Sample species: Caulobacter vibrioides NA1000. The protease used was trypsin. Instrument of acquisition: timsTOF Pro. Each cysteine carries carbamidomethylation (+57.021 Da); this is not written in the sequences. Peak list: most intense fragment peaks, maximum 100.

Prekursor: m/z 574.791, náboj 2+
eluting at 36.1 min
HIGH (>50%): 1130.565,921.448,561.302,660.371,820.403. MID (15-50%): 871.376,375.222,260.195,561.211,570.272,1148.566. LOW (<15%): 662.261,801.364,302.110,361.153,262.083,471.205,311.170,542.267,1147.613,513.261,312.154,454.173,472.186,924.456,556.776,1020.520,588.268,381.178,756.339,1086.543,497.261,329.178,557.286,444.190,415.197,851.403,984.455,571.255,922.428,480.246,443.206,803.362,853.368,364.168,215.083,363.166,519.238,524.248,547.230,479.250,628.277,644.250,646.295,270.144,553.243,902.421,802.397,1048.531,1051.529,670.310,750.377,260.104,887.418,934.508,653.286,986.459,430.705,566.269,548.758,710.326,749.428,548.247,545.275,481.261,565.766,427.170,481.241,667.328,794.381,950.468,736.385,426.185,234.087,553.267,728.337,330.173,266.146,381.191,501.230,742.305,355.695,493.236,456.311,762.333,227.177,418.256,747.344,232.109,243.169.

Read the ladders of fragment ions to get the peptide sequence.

With m/z 574.791 and charge 2+, the precursor has a neutral mass of 1147.567 Da.

y ions: C-terminus first, starting mass water plus a proton (19.018):
y2 260.195: +241.177 = a gap that may be K + L/I (this step gives no order)
y3 375.222: +115.027 = D
y4 561.302: +186.080 = W
y5 660.371: +99.069 = V
y6 820.403: +160.032 = C(+57.02)
y7 921.448: +101.045 = T
y8 1020.520: +99.072 = V
MH+ exceeds the last y ion by 128.05, corresponding to Q

Together the steps give QVTCVWD[241.177], with each open stretch written as its mass.

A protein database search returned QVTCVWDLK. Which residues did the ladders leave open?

The gap of 241.177 is LK, calculated 241.179.
Calculated mass 1147.570 Da; observed 1147.567 Da.

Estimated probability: 0.99
Fragment assignments: CV-CO internal 232.109; y2-NH3+ 243.169; CV internal 260.104; y2+ 260.195; TC internal 262.083; b3-H2O+ 311.170; b3-NH3+ 312.154; b3+ 329.178; VTC internal 361.153; y3+ 375.222; WDL internal 415.197; b4-H2O+ 471.205; b4-NH3+ 472.186; TCVW internal 547.230; CVWD internal 561.211; y4+ 561.302; parent-NH3++ 566.269; b5-H2O+ 570.272; b5-NH3+ 571.255; y5+ 660.371; b6-H2O+ 756.339; y6-H2O+ 802.397; y6-NH3+ 803.362; y6+ 820.403; b7-H2O+ 871.376; y7+ 921.448; b8-H2O+ 984.455; y8+ 1020.520